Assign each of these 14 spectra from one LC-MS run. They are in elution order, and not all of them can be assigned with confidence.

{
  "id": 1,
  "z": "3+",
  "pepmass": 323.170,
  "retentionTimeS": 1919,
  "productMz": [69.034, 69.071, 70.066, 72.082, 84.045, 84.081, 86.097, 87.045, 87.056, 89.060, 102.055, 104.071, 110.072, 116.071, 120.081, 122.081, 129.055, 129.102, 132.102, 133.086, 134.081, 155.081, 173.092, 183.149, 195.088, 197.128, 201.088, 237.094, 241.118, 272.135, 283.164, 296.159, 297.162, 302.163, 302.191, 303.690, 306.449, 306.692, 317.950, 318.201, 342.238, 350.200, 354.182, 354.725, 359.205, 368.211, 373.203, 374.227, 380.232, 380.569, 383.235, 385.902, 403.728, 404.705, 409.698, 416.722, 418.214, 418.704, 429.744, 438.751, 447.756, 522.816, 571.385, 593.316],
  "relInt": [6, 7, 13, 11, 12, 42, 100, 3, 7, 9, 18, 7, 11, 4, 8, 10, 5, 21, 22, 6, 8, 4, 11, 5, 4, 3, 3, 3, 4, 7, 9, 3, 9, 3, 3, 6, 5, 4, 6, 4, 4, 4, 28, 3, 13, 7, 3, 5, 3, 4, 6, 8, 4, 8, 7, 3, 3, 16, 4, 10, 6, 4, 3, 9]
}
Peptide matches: {"ADRIHNEL": "very likely, 85%"}
Calculated mass: 966.4883 Da
Bond coverage: 3 of 7
Species: Homo sapiens
Order not shown by the fragments: A1-H5
Interpreted peaks: L/I immonium = 86.097, b6^2 = 354.182, y1 = 132.102, E immonium = 102.055, b7^2 = 418.704, E-H2O immonium = 84.045, H immonium = 110.072, b5 = 593.316, b5^2 = 297.162, N immonium = 87.056, b7-H2O^2 = 409.698

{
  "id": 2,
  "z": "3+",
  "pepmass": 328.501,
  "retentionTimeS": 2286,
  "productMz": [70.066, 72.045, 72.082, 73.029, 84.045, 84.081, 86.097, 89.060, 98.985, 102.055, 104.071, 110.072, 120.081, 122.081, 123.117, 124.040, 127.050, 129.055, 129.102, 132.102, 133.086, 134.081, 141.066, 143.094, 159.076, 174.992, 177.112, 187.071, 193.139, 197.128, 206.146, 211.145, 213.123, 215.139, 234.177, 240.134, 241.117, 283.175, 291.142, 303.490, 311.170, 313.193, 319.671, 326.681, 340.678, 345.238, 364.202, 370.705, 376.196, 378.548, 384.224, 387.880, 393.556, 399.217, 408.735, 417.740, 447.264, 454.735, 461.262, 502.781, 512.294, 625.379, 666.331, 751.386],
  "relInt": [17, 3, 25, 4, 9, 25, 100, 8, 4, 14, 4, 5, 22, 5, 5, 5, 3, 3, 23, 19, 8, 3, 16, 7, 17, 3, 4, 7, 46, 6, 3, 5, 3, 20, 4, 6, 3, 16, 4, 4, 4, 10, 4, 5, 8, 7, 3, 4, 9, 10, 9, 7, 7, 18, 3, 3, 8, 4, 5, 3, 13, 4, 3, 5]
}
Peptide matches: {"GEGDLSRHL": "near certain, 99%"}
Calculated mass: 982.4832 Da
Bond coverage: 5 of 8
Species: Homo sapiens
Order not shown by the fragments: G1-E2, S6-H8
Interpreted peaks: L/I immonium = 86.097, y1 = 132.102, y7^2 = 399.217, a2 = 159.076, E immonium = 102.055, y4 = 512.294, y5^2 = 313.193, E-H2O immonium = 84.045, b2 = 187.071, H immonium = 110.072, y6^2 = 370.705, y5 = 625.379, y8-H2O^2 = 454.735

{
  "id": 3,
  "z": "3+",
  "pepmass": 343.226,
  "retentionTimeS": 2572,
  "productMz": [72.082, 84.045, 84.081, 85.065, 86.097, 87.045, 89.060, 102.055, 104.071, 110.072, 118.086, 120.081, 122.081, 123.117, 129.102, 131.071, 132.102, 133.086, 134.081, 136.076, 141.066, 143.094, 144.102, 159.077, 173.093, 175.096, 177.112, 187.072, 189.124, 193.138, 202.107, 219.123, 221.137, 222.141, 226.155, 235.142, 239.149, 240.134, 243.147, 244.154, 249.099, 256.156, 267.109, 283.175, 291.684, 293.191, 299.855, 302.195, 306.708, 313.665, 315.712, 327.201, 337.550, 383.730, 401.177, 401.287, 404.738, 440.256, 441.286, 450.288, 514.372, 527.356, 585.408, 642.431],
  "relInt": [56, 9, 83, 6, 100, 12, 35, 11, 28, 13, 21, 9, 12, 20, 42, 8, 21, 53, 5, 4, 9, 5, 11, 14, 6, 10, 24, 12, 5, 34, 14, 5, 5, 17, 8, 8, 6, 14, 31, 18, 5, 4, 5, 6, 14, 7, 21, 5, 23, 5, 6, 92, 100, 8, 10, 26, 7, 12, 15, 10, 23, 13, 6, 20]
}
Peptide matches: {"KEKGAIRLL": "near certain, 99%"}
Calculated mass: 1026.6550 Da
Bond coverage: 6 of 8
Species: Homo sapiens
Order not shown by the fragments: E2-K3, R7-L8
Interpreted peaks: p-NH3^3 = 337.550, L/I immonium = 86.097, K-NH3 immonium = 84.081, y3 = 401.287, y4 = 514.372, y1 = 132.102, y6 = 642.431, y8-H2O^2 = 441.286, b2-H2O = 240.134, E immonium = 102.055, y8^2 = 450.288, E-H2O immonium = 84.045, b7-NH3^2 = 383.730, y5 = 585.408

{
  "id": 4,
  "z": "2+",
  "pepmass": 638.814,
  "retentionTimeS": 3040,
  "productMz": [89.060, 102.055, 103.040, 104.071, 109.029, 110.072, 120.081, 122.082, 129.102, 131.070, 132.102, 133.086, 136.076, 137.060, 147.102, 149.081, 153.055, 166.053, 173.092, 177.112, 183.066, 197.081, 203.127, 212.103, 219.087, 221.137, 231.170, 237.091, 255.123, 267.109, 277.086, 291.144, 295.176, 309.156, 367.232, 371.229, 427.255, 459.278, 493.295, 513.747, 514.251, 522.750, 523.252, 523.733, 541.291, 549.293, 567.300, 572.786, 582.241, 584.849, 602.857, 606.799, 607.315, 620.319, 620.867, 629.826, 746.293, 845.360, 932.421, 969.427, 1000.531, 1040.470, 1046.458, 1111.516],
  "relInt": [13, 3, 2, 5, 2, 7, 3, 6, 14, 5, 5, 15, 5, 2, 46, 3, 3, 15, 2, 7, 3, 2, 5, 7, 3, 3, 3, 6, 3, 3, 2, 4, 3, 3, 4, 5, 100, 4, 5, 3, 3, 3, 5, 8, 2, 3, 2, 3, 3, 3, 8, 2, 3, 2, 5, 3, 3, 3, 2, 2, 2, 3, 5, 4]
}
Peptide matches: {"M(+15.99)ELERQENVL": "toss-up, 50%"}
Interpreted peaks: b8^2 = 523.733, b8 = 1046.458, y1 = 132.102, E immonium = 102.055, y2 = 231.170, b2 = 277.086, b7 = 932.421

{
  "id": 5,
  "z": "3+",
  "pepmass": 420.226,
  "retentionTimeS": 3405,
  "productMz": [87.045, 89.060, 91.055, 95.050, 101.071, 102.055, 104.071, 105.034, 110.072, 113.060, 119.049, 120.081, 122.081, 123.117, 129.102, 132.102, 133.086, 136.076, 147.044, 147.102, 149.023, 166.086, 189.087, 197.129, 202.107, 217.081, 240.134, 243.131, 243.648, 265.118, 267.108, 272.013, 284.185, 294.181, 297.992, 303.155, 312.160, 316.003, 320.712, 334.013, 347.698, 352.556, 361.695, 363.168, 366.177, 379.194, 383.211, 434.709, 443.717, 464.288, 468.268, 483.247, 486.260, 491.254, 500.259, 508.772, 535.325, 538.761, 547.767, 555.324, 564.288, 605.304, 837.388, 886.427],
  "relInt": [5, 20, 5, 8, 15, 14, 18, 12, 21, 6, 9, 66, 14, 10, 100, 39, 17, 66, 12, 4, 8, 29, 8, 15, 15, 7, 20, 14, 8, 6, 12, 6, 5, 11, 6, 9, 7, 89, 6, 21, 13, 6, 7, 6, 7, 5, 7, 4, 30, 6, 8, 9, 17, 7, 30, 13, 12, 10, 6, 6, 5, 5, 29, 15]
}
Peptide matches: {"KERDVEELQL": "very likely, 90%"}
Calculated mass: 1257.6565 Da
Bond coverage: 4 of 9
Species: Homo sapiens
Order not shown by the fragments: K1-E6
Interpreted peaks: y1 = 132.102, b7^2 = 443.717, b8^2 = 500.259, b2-H2O = 240.134, b7 = 886.427, Q immonium = 101.071, y2-NH3 = 243.131, E immonium = 102.055, b8-H2O^2 = 491.254, b9^2 = 564.288, b6^2 = 379.194, b7-H2O^2 = 434.709

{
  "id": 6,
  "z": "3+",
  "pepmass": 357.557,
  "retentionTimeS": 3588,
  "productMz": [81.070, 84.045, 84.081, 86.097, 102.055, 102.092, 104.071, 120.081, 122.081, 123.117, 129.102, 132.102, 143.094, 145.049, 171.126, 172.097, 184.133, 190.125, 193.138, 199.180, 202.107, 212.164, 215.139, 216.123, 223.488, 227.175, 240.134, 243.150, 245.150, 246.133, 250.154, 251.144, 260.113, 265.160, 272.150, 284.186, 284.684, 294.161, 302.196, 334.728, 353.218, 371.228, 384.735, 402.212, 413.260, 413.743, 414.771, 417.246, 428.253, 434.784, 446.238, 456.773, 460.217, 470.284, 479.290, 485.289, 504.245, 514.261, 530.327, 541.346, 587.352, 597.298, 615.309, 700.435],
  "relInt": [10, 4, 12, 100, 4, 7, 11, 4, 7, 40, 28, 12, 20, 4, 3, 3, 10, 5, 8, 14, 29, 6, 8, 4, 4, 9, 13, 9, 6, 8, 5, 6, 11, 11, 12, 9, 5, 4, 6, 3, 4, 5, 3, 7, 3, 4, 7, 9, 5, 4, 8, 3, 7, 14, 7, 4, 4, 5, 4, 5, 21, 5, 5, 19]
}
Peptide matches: {"LEKLGIERI": "near certain, 99%"}
Calculated mass: 1069.6495 Da
Bond coverage: 7 of 8
Species: Homo sapiens
Order not shown by the fragments: E7-R8
Interpreted peaks: L/I immonium = 86.097, y5 = 587.352, y6 = 700.435, b8^2 = 470.284, K-NH3 immonium = 84.081, y1 = 132.102, y3 = 417.246, a2 = 215.139, y8^2 = 479.290, y7^2 = 414.771, internal EKLG = 428.253, b3 = 371.228, E immonium = 102.055, y4 = 530.327, b3-H2O = 353.218, E-H2O immonium = 84.045

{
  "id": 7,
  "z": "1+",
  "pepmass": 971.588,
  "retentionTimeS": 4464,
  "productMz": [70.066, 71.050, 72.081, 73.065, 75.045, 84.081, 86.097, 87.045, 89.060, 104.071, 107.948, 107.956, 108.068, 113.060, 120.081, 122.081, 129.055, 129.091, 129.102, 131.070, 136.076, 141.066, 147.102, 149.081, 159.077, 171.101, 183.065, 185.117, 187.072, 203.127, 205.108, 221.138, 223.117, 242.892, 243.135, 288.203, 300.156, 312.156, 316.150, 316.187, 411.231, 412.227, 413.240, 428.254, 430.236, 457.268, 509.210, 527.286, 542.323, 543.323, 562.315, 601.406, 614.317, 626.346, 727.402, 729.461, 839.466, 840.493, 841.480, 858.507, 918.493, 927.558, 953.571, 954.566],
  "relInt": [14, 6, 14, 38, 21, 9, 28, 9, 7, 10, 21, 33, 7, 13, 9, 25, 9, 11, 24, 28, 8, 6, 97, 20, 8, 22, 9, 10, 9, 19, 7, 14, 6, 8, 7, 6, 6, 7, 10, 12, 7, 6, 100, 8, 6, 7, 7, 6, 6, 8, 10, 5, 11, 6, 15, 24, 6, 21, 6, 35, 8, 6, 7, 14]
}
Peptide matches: {"LETIINRL": "very likely, 95%"}
Calculated mass: 970.5811 Da
Bond coverage: 5 of 7
Species: Homo sapiens
Order not shown by the fragments: T3-I4, I5-N6
Interpreted peaks: y7 = 858.507, L/I immonium = 86.097, y6 = 729.461, b7 = 840.493, p-NH3 = 954.566, a3 = 316.187, b4 = 457.268, b2 = 243.135, p-H2O = 953.571, y7-NH3 = 841.480, y2 = 288.203

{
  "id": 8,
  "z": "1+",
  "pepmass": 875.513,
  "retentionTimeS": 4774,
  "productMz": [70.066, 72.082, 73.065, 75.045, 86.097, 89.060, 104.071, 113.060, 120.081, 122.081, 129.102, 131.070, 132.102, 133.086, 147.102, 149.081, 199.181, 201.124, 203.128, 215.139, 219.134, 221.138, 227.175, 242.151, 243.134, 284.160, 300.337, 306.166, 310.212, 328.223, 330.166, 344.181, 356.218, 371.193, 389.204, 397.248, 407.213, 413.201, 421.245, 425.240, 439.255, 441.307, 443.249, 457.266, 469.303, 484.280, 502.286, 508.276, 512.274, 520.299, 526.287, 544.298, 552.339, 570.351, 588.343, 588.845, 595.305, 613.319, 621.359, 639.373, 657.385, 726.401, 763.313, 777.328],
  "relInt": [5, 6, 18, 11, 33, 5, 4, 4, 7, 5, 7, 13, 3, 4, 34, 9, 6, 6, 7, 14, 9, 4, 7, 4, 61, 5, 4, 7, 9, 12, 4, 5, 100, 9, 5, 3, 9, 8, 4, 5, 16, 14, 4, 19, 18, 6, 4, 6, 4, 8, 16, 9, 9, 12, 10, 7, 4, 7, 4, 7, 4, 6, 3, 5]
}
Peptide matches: {"IEIITSSI": "near certain, 99%"}
Calculated mass: 874.5011 Da
Bond coverage: 6 of 7
Species: Homo sapiens
Order not shown by the fragments: I1-E2
Interpreted peaks: b3 = 356.218, b2 = 243.134, L/I immonium = 86.097, internal EIIT = 457.266, b4 = 469.303, a4 = 441.307, a2 = 215.139, a3 = 328.223, b5 = 570.351, b5-H2O = 552.339, y2 = 219.134, y4 = 407.213, y5 = 520.299, b6-H2O = 639.373, y3 = 306.166, internal II = 227.175, y2-H2O = 201.124, internal II-CO = 199.181, b7-H2O = 726.401, y4-H2O = 389.204, y5-H2O = 502.286, b6 = 657.385, y1 = 132.102

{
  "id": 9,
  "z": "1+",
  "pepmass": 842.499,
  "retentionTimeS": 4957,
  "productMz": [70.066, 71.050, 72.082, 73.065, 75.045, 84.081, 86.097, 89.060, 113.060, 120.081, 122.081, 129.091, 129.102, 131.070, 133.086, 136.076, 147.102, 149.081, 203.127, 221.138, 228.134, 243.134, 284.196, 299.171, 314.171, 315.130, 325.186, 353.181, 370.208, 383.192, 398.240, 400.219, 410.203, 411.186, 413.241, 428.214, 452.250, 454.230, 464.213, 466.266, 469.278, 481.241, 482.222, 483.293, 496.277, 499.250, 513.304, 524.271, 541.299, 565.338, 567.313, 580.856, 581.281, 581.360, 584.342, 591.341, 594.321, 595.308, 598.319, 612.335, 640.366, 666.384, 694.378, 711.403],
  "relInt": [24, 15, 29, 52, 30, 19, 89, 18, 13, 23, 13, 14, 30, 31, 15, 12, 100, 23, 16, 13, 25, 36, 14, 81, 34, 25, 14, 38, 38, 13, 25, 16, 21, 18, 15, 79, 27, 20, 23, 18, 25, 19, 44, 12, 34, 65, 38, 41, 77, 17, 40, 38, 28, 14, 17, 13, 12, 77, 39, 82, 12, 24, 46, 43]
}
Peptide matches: {"LEAVAGAVL": "very likely, 85%", "IEANIVAL": "long shot, 5%"}
Different peptides fit this precursor.
Calculated mass: 841.4909 Da
Bond coverage: 6 of 8
Species: Homo sapiens
Order not shown by the fragments: L1-E2, A5-G6
Interpreted peaks for the leading candidate: L/I immonium = 86.097, b7 = 612.335, internal AVAG = 299.171, b6 = 541.299, b8 = 711.403, a6 = 513.304, b2 = 243.134, b3 = 314.171, V immonium = 72.082, internal VAG = 228.134, b5-H2O = 466.266, a7 = 584.342, b4 = 413.241, y3-H2O = 284.196, b7-H2O = 594.321

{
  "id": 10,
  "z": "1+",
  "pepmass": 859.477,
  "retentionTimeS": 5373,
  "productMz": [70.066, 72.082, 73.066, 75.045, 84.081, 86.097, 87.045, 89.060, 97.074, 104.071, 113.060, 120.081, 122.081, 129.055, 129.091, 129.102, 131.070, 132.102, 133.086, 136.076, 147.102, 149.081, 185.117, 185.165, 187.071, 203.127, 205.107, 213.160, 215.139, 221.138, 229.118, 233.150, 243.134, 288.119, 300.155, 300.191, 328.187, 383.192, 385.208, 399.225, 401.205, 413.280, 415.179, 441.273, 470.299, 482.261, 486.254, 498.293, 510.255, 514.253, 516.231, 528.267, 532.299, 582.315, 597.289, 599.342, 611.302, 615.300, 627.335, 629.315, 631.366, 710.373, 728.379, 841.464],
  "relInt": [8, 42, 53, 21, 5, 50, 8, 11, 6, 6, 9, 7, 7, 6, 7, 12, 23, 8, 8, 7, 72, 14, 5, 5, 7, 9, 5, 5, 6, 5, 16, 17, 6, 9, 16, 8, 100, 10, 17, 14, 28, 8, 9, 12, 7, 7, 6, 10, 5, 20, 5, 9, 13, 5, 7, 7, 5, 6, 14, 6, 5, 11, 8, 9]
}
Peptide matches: {"IDVLGETL": "likely, 80%", "VEVIEGTL": "long shot, 5%"}
Different peptides fit this precursor.
Interpreted peaks for the leading candidate: b3 = 328.187, L/I immonium = 86.097, V immonium = 72.082, y4-H2O = 401.205, internal DVLG = 385.208, y2 = 233.150, b2 = 229.118, internal LGE = 300.155, b6 = 627.335, internal VLGE = 399.225, y5 = 532.299, b4 = 441.273, b7-H2O = 710.373, b5 = 498.293, internal GET = 288.119, p-H2O = 841.464, b7 = 728.379, y1 = 132.102, a3 = 300.191, a6 = 599.342, internal GE = 187.071, a5 = 470.299, y2-H2O = 215.139, internal VL = 213.160, internal VL-CO = 185.165, y6 = 631.366

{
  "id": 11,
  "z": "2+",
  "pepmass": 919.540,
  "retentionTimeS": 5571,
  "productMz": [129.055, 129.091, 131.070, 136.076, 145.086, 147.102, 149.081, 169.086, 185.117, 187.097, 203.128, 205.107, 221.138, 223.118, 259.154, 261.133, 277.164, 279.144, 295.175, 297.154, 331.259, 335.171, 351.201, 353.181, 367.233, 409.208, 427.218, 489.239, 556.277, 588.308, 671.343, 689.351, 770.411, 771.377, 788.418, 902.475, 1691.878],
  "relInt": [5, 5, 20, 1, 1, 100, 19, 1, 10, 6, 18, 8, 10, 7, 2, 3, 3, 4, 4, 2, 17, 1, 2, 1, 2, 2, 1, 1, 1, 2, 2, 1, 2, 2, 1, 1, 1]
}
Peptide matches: unidentified

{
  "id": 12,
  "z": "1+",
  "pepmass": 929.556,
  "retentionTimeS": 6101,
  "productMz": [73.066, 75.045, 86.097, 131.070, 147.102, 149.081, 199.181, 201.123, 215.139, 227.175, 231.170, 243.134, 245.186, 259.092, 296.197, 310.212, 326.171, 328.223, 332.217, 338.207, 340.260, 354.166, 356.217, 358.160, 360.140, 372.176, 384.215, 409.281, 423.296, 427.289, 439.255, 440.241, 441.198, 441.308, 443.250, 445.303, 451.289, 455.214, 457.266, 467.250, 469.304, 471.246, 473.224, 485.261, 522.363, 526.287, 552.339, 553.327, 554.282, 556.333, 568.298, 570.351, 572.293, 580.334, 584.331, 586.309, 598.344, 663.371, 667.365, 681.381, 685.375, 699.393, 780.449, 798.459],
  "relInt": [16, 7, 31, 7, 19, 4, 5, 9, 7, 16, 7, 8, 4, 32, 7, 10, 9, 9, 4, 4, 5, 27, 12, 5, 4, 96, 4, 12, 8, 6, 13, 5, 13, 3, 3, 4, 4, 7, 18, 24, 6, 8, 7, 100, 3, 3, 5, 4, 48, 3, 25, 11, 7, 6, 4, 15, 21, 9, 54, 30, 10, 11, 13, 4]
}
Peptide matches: {"EEILITVL": "likely, 80%", "EIELLSIL": "long shot, 15%"}
Different peptides fit this precursor.
Interpreted peaks for the leading candidate: b4 = 485.261, b3 = 372.176, b2 = 259.092, L/I immonium = 86.097, b6-H2O = 681.381, b4-H2O = 467.250, b5 = 598.344, a4 = 457.266, internal IL = 227.175, b7-H2O = 780.449, internal EIL = 356.217, b6 = 699.393, a5 = 570.351, internal LIT-H2O = 310.212, internal TV = 201.123, internal LIT = 328.223, internal EI = 243.134, internal IT = 215.139, y2 = 231.170, internal EILI = 469.304, b5-H2O = 580.334, y4-H2O = 427.289, internal IL-CO = 199.181, internal ILI = 340.260, y4 = 445.303, y3 = 332.217, b7 = 798.459, internal EIL-H2O = 338.207, internal ILIT = 441.308

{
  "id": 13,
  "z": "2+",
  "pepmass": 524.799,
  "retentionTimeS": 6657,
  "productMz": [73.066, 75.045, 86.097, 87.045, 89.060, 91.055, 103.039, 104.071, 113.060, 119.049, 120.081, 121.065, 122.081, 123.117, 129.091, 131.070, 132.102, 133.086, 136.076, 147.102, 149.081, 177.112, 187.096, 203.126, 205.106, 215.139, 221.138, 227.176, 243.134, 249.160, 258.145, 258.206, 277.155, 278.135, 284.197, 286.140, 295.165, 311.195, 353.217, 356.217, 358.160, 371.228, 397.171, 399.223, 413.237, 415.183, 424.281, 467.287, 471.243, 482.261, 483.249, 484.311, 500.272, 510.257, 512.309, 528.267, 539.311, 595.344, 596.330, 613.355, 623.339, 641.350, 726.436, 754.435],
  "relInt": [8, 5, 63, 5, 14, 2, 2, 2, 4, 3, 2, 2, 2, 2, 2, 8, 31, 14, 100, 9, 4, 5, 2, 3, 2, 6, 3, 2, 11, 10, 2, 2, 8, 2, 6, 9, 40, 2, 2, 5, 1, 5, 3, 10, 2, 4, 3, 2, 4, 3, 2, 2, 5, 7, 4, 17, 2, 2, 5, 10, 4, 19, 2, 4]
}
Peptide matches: {"LELDGIIYL": "near certain, 98%"}
Calculated mass: 1047.5852 Da
Bond coverage: 7 of 8
Species: Homo sapiens
Order not shown by the fragments: L1-E2
Interpreted peaks: Y immonium = 136.076, L/I immonium = 86.097, y2 = 295.165, y1 = 132.102, b6 = 641.350, b5 = 528.267, b2 = 243.134, internal LDGI = 399.223, a6 = 613.355, internal LDG = 286.140, y2-H2O = 277.155, b5-H2O = 510.257, a2 = 215.139, internal GII = 284.197, b3 = 356.217, a5 = 500.272, b6-H2O = 623.339, internal ELDG = 415.183, b7 = 754.435, b4 = 471.243, a7 = 726.436, internal II = 227.176, internal ELD = 358.160

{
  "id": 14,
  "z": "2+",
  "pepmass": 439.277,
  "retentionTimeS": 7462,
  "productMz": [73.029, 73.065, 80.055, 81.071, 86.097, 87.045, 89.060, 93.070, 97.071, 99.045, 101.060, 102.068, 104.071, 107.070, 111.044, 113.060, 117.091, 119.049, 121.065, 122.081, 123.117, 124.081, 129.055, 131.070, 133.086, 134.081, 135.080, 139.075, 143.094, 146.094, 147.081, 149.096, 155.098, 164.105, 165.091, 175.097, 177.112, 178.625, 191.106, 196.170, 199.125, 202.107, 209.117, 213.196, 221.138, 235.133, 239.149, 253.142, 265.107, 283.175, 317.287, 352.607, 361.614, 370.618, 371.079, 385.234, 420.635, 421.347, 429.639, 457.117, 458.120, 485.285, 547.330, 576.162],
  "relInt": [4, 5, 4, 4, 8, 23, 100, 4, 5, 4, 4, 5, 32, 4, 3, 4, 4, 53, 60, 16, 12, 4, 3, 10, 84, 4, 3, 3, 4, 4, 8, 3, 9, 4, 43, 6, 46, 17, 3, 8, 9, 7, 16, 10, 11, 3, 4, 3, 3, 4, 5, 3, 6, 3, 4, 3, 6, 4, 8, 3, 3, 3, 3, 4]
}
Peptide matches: no reliable match

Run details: The sample is from Homo sapiens. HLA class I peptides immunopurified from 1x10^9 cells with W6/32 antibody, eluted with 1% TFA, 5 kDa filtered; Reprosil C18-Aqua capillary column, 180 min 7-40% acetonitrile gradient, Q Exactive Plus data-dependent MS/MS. The sample: strain: HMy2.C1R transfected with HLA-B*40:02; material: B lymphoblastoid cells; extract: HLA class I-bound peptides (W6/32 immunoaffinity, acid elution). Prep note: protease digestion skipped. How were the ions fragmented? By HCD.